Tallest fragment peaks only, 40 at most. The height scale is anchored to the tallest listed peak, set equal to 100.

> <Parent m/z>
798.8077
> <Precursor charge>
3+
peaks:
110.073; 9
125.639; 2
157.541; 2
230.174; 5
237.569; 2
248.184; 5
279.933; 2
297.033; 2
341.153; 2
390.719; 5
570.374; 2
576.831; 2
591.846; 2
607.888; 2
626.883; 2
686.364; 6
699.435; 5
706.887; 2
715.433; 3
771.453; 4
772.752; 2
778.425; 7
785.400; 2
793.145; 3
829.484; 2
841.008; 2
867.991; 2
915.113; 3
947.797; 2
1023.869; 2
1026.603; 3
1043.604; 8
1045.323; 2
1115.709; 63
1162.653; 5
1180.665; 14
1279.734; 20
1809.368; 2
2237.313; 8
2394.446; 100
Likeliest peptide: [+229.1629]-IGSLDNITHVPGGGNK[+229.1629]K[+229.1629] (0.90)
PTMs: a TMT 6/10/11-plex tag on the N-terminus, a TMT 6/10/11-plex tag on K16 and a TMT 6/10/11-plex tag on K17
Chemical formula: C97[13C]12H183N26[15N]3O30
Theoretical neutral mass: 2393.3999 Da
Error: +0.6 ppm
Intensity explained: 75%
Bonds covered: 6 of 16
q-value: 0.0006
Neutral mass: 2393.401 Da
Peaks accounted for: 110.073 imm(H), 230.174 intact tag, 607.888 y8++, 715.433 b5, 793.145 precursor-NH3+++, 829.484 b6, 1026.603 y16++, 1043.604 b8, 1115.709 y7, 1162.653 b9-H2O, 1180.665 b9, 1279.734 b10, 2394.446 precursor

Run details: Material from Mus musculus was analysed. Conditions of this sample: material: brain myelin; mixed conditions: wild type and FA2H knockout at 6, 13 and 17 months. Digestion enzyme: trypsin. Data were collected on LTQ Orbitrap Velos. Note that fragments of known charge are reported as if singly charged.